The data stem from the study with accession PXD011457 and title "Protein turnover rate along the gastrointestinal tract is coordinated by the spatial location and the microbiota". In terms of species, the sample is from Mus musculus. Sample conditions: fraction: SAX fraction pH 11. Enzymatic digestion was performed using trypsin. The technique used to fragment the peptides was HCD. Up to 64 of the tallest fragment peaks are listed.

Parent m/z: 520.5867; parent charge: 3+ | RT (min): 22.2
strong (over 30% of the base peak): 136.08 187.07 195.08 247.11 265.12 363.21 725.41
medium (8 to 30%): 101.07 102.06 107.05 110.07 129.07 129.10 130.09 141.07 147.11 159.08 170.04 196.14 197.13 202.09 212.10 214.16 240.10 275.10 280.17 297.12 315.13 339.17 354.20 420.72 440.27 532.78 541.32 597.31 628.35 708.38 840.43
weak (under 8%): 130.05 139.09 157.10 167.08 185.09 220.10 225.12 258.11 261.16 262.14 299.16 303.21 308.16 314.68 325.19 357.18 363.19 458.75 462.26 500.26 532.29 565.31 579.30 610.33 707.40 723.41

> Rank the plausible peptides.
EYGEQIDPSTHRK
Match confidence: 99%

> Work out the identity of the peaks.
725.41 y6
363.21 y6^2+
136.08 imm Y
187.07 GE internal
265.12 a2
275.10 b2-H2O
628.35 y5
315.13 GEQ internal
101.07 imm Q
129.10 y1-H2O
102.06 a1
159.08 GE-CO internal
541.32 y4
147.11 y1
840.43 y7
130.09 y1-NH3
532.78 y9-NH3^2+
440.27 y3
297.12 GEQ-H2O internal
240.10 EQ-H2O internal
110.07 imm H
420.72 y7^2+
708.38 y6-NH3
354.20 y6-H2O^2+
185.09 PS internal
167.08 PS-H2O internal
532.29 y9-H2O^2+
579.30 PSTHR internal
303.21 y2
314.68 y5^2+
157.10 PS-CO internal
707.40 y6-H2O
258.11 EQ internal
357.18 QID internal